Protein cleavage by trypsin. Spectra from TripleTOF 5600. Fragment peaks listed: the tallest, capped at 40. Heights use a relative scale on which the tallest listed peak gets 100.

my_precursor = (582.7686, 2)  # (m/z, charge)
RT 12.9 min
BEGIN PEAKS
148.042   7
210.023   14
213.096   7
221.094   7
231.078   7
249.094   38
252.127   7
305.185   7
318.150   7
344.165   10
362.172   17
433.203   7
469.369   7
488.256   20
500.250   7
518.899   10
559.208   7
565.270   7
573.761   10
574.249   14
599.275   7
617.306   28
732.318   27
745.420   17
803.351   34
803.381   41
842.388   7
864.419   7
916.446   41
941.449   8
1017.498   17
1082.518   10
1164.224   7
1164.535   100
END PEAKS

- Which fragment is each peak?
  [(488.256, "y4"), (617.306, "y5"), (732.318, "y6"), (803.351, "y7"), (916.446, "y8"), (1017.498, "y9"), (249.094, "b2"), (362.172, "b3"), (433.203, "b4"), (500.250, "y9-H2O++"), (231.078, "b2-H2O"), (344.165, "b3-H2O"), (221.094, "a2"), (573.761, "precursor-H2O++"), (574.249, "precursor-NH3++"), (1164.535, "precursor")]

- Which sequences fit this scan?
  #1 M(ox)TIADEAQNR (confidence 0.99)

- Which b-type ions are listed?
  b2, b3 and b4.

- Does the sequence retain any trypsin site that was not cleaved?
  None were missed.

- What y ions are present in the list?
  y4, y5, y6, y7, y8 and y9.

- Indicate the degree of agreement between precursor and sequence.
  Since the calculated m/z is 582.7693, the error works out to -1.2 ppm.